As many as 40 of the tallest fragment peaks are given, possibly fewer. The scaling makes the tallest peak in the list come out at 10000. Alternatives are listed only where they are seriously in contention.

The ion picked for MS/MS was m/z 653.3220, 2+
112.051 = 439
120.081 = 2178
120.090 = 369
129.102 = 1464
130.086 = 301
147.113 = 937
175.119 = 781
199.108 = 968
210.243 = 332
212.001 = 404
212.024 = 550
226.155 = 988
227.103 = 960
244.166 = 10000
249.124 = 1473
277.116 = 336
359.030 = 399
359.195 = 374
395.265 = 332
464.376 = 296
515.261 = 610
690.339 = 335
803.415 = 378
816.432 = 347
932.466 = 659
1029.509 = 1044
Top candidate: FEPELEEEKR [99%]
Error: +3.5 ppm | From protein: Glycerol kinase (glpK, P18157) | Location: 469-478 | Precursor neutral mass: 1304.629 Da | Order not shown by the fragments: F1-E2, E6-K9
Assignments:
* 120.081 = imm(F)
* 175.119 = y1+
* 249.124 = a2+
* 277.116 = b2+
* 515.261 = y8++
* 690.339 = y5+
* 803.415 = y6+
* 932.466 = y7+
* 1029.509 = y8+

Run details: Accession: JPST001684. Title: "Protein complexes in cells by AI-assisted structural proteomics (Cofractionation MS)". The sample under study is from Bacillus subtilis subsp. subtilis str. 168. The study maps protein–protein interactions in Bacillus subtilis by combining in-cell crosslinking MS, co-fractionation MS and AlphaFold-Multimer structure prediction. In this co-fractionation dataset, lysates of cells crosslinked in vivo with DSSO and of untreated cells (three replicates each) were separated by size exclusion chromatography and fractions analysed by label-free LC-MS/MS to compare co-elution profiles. Experimental condition: strain: 168. Proteins were digested with trypsin. Data were collected on Q Exactive.